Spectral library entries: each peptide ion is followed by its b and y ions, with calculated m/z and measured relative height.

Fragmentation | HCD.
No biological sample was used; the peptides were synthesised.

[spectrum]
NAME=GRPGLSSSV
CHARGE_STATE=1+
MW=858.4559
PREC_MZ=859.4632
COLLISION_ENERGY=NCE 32
|mz|RelativeIntensity|label|
|-----|-----|-----|
|214.130|328|b2|
|368.204|47|b4|
|481.288|62|b5|
|568.320|47|b6|
|646.341|999|y7|
|655.352|78|b7|
|742.384|94|b8|

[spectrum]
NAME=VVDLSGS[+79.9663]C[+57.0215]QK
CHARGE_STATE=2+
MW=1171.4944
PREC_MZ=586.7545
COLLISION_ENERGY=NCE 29
|mz|RelativeIntensity|label|
|-----|-----|-----|
|147.113|220|y1|
|199.144|709|b2|
|275.171|50|y2|
|314.171|839|b3|
|427.255|70|b4|
|435.202|80|y3|
|514.287|50|b5|
|659.222|70|y5|
|746.254|519|y6|
|859.338|290|y7|
|974.365|999|y8|
|1073.433|90|y9|

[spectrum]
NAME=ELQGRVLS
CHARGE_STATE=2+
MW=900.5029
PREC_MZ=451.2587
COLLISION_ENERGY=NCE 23
|mz|RelativeIntensity|label|
|-----|-----|-----|
|106.050|240|y1|
|219.134|160|y2|
|243.134|190|b2|
|330.195|320|y6(2+)|
|342.195|60|b6(2+)|
|371.193|50|b3|
|386.737|80|y7(2+)|
|398.737|80|b7(2+)|
|474.303|40|y4|
|531.325|999|y5|
|584.315|30|b5|
|659.383|909|y6|
|683.383|200|b6|
|772.468|20|y7|
|796.468|80|b7|

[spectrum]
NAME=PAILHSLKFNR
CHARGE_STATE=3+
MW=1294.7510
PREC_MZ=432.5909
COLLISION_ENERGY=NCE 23
|mz|RelativeIntensity|label|
|-----|-----|-----|
|169.097|210|b2|
|175.119|30|y1|
|266.666|70|b5(2+)|
|282.181|70|b3|
|282.666|20|y4(2+)|
|310.182|80|b6(2+)|
|339.208|20|y5(2+)|
|366.724|30|b7(2+)|
|382.724|160|y6(2+)|
|395.265|20|b4|
|430.771|60|b8(2+)|
|436.230|120|y3|
|451.254|190|y7(2+)|
|507.796|260|y8(2+)|
|532.324|40|b5|
|564.338|989|y9(2+)|
|599.856|999|y10(2+)|
|619.356|20|b6|
|677.409|60|y5|
|764.441|70|y6|
|901.500|20|y7|

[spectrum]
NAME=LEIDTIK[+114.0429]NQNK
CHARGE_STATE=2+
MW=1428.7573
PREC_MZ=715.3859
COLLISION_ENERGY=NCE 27
|mz|RelativeIntensity|label|
|-----|-----|-----|
|147.113|80|y1|
|243.134|999|b2|
|261.156|120|y2|
|356.218|120|b3|
|389.214|70|y3|
|471.245|130|b4|
|480.267|100|y7(2+)|
|503.257|390|y4|
|537.781|100|y8(2+)|
|572.293|180|b5|
|585.312|120|b9(2+)|
|594.323|490|y9(2+)|
|658.844|250|y10(2+)|
|685.377|100|b6|
|745.395|659|y5|
|858.479|300|y6|
|927.515|80|b7|
|959.527|390|y7|
|1041.557|40|b8|
|1074.554|709|y8|
|1169.616|60|b9|
|1187.638|549|y9|
|1283.659|20|b10|
|1316.680|40|y10|

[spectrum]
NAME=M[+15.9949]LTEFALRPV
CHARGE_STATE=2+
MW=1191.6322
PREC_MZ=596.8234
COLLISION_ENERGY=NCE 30
|mz|RelativeIntensity|label|
|-----|-----|-----|
|215.139|330|y2|
|261.127|589|b2|
|351.719|10|y6(2+)|
|362.174|170|b3|
|371.240|160|y3|
|484.324|200|y4|
|489.758|50|b8(2+)|
|491.217|40|b4|
|538.284|10|b9(2+)|
|555.361|360|y5|
|638.285|20|b5|
|702.430|539|y6|
|709.323|10|b6|
|831.472|470|y7|
|932.520|999|y8|
|978.508|110|b8|
|1045.604|100|y9|